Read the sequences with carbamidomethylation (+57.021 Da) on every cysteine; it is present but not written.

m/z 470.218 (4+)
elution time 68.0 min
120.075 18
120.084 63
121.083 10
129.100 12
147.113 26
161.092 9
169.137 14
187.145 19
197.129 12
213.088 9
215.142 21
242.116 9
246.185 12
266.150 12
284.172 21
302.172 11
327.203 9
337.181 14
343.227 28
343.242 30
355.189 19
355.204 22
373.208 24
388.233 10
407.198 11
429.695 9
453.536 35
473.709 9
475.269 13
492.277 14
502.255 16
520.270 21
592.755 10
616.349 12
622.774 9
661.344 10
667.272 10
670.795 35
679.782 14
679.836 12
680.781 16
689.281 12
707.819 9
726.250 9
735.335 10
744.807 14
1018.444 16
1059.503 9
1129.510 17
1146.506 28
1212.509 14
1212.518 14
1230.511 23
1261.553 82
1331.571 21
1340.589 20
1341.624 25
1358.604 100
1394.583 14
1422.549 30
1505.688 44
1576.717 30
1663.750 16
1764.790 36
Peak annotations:
120.084: immonium F
147.113: y1
187.145: a2
197.129: b2-H2O
213.088: int PD
215.142: b2
246.185: y2
302.172: b3
355.204: b4-H2O
373.208: b4
473.709: y7++
520.270: b5
616.349: y5
622.774: y10-NH3++
670.795: y11-H2O++
1059.503: y8
1129.510: y9-NH3
1146.506: y9
1261.553: y10
1340.589: y11-H2O
1358.604: y11
1422.549: b12
1505.688: y12
1576.717: y13
1663.750: y14
1764.790: y15
Ranked matches:
1. LTSAFPDSLYECLPVK with a calcium ion in place of two protons (+37.947 Da); the site is not settled, probability 0.90
Taxon: Pan troglodytes
Measured neutral mass: 1876.843 Da

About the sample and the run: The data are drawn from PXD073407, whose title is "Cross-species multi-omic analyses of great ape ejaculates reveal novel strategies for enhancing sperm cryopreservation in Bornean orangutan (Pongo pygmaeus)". The study covers Pan troglodytes and Pongo pygmaeus. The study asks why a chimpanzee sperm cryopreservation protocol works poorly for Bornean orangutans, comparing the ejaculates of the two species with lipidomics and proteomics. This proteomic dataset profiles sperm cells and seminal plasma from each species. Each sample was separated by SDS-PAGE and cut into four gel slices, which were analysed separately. Recorded for this sample: material: sperm cells. The peptides come from proteins digested with trypsin. The measurements were made on Orbitrap Fusion.